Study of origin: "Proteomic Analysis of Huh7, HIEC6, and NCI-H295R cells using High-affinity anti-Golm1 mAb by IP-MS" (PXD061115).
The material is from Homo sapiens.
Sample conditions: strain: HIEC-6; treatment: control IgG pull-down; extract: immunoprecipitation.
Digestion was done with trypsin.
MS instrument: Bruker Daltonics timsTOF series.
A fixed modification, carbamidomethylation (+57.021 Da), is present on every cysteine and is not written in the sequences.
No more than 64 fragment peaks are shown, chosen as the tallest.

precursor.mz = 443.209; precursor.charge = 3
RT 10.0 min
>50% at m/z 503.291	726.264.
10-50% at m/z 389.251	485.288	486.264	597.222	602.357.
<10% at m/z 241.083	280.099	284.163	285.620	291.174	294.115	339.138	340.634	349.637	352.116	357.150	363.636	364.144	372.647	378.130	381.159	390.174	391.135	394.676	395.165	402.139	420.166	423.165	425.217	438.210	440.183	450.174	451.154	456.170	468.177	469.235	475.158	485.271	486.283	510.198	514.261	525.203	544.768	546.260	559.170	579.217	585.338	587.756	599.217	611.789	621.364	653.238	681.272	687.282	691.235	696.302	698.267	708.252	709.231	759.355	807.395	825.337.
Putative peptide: SNHEEEVNTLR - 0.99
Mods: none
Monoisotopic mass: 1326.6164 Da
Matched intensity: 67%
Backbone bonds with an ion: 6 of 10
What each peak is:
* 389.25 = y3
* 503.29 = y4
* 602.36 = y5
* 339.14 = b3
* 468.18 = b4
* 597.22 = b5
* 726.26 = b6
* 363.64 = b6++
* 825.34 = b7
* 486.26 = y4-NH3
* 585.34 = y5-NH3
* 611.79 = y10-H2O++
* 450.17 = b4-H2O
* 451.15 = b4-NH3
* 579.22 = b5-H2O
* 708.25 = b6-H2O
* 709.23 = b6-NH3
* 440.18 = a4
* 698.27 = a6